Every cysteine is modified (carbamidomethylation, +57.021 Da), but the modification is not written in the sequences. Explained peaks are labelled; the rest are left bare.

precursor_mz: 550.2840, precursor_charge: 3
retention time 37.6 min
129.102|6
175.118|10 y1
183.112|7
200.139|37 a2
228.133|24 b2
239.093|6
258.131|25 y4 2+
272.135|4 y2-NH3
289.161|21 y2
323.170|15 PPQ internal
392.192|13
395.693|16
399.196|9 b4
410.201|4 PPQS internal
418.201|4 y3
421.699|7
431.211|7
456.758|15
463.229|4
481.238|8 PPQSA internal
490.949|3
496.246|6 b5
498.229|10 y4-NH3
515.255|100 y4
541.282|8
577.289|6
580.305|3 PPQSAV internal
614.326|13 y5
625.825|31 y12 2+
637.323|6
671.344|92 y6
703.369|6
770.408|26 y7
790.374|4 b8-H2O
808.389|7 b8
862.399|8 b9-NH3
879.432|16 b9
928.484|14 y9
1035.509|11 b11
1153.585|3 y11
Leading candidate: NLGNPPQSAVGVPENR
P(correct): 99%
Modifications: none; Precursor mass error: -1.6 ppm; From protein: Checkpoint protein HUS1B (HUS1B, Q8NHY5); Protein positions: 206-221; Species: Homo sapiens; Residues whose order the peaks leave open: N1-L2, G3-N4, P6-Q7

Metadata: The sample was obtained from Homo sapiens. Proteins were proteolysed with trypsin. Fragmentation type: HCD.